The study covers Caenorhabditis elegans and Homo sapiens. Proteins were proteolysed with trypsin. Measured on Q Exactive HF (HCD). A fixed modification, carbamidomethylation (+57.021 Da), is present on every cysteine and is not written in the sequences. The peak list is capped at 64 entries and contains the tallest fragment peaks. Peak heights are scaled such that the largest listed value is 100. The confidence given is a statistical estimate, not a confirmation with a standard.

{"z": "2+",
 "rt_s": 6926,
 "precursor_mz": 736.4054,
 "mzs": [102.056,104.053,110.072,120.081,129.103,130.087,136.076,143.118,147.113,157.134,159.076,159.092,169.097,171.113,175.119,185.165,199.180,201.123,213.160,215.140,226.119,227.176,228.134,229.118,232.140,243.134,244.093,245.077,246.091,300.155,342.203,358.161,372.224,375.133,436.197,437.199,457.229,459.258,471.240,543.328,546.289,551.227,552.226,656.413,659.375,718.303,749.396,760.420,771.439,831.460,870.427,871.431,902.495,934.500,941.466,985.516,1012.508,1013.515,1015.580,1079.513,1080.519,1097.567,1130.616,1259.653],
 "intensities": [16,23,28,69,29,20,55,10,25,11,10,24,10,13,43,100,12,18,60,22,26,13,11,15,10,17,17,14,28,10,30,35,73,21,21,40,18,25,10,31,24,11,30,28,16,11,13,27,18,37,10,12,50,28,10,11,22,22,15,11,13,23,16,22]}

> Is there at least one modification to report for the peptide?
No, none.

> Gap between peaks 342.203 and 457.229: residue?
The two peaks differ by 115.026; this matches aspartate (D), residue mass 115.027.

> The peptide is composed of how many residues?
Length: 14 residues.

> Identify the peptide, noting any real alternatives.
1. VLEDLAATLSSPQK (99%)

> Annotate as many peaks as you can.
mz,ion
185.165,a2+
372.224,y3+
213.160,b2+
902.495,y9+
831.460,y8+
358.161,internal LED
342.203,b3+
129.103,y1-H2O+
760.420,y7+
459.258,y4+
147.113,y1+
546.289,y5+
1259.653,y12+
130.087,y1-NH3+
457.229,b4+
102.056,imm. E
659.375,y6+
1130.616,y11+
1015.580,y10+
300.155,internal DLA
Likely co-fragmented peptide: MNEYYDLPTIGR/2 at m/z 736.35, with y1+ 175.119, y2+ 232.140, b2+ 246.091, b3+ 375.133, y5+ 543.328, y6+ 656.413, y7+ 771.439, y8+ 934.500, y9+ 1097.567